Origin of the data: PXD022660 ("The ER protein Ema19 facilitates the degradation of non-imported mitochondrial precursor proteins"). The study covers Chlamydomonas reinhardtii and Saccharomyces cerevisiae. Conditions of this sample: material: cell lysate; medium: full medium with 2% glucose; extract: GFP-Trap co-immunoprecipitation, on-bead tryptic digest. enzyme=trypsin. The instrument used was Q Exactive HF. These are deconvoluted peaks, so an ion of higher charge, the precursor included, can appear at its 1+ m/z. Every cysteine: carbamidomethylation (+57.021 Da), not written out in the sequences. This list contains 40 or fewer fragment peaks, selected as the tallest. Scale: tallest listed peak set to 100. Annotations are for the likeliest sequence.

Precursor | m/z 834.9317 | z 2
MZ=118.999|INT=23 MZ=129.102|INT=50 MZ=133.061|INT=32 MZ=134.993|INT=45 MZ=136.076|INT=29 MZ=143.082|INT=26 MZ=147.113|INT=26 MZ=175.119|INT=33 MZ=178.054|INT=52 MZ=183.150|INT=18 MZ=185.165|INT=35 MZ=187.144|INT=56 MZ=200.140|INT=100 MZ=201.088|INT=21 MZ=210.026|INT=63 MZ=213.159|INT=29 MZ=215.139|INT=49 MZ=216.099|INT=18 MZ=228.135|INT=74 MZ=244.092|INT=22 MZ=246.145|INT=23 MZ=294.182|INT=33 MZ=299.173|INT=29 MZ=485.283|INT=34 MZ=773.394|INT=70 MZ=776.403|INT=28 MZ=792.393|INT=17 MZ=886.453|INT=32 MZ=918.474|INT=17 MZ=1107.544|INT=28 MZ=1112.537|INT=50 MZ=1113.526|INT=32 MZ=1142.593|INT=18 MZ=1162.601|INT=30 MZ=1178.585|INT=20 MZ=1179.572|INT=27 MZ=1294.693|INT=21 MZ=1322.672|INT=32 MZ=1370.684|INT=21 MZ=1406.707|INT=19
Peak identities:
  133.06 y1 +N
  246.15 y2 +I
  1370.68 y12
  228.14 b2 +NL
  299.17 b3 +A
  1112.54 b10
  1322.67 b12 +PI
  200.14 a2
  244.09 internal-ADG
Peptide: NLADGEIRNEPITIN, 0.85; alternatively another sequence or form, 0.15
Monoisotopic mass: 1667.8479 Da; Precursor mass error: +0.6 ppm; Matched intensity: 28%; Backbone bonds with an ion: 6 of 14; Organism: Saccharomyces cerevisiae; Neutral mass: 1667.849 Da; Order taken from the database: N1-L2, D4-E10, P11-I12